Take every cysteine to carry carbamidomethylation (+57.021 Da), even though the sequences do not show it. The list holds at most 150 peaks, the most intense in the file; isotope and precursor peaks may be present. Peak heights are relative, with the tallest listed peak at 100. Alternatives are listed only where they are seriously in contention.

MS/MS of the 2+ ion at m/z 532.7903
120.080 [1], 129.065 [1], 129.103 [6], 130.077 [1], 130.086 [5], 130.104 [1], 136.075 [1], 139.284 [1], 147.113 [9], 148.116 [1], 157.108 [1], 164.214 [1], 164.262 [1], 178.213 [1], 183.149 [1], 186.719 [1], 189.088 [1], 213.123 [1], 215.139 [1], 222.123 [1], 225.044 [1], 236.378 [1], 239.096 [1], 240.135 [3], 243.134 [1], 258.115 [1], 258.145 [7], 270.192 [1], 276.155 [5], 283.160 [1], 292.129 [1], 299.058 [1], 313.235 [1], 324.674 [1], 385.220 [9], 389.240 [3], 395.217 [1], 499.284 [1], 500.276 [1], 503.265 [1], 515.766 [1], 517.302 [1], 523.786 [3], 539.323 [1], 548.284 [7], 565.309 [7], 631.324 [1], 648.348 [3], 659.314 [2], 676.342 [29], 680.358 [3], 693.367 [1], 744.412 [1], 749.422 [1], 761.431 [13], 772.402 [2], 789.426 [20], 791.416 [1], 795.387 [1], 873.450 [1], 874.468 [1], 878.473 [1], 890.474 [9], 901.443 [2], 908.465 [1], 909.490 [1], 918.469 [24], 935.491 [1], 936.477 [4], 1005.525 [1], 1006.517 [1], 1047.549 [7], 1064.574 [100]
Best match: RLDYQLEK
Probability correct: 99%
Alternative assignments: none
Elemental formula: C47H77N13O15 | Calculated mass: 1063.5662 Da | Explained intensity: 89% | Backbone bonds with an ion: 7 of 7 | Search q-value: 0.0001 | Observed mass: 1063.566 Da
Annotation:
- 1064.574: parent
- 676.342: b5
- 918.469: b7
- 789.426: b6
- 761.431: a6
- 147.113: y1
- 385.220: b3
- 890.474: a7
- 548.284: b4
- 258.145: y2-H2O
- 129.103: y1-H2O
- 276.155: y2
- 130.086: y1-NH3
- 680.358: y5
- 648.348: a5
- 389.240: y3
- 523.786: parent-H2O++
- 901.443: b7-NH3
- 659.314: b5-NH3
- 772.402: b6-NH3
- 908.465: y7
- 243.134: internal LE
- 795.387: y6
- 136.075: immonium Y
- 292.129: internal YQ
- 395.217: b6++
- 215.139: internal LE-CO
- 270.192: b2
- 148.116: y1 M+1
- 500.276: y4-NH3
- 499.284: y4-H2O
- 517.302: y4
- 130.104: y1-H2O M+1

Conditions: Species in the dataset: Spodoptera frugiperda and Trichoplusia ni. Sample conditions: strain: High Five; material: cells; extract: tryptic peptides, high pH reversed-phase prefractionated; method: MaxQuant Andromeda peak list, HCD FTMS. Proteins were proteolysed with trypsin. Multiply charged fragments may be listed at their singly charged m/z, since the data were charge-deconvoluted.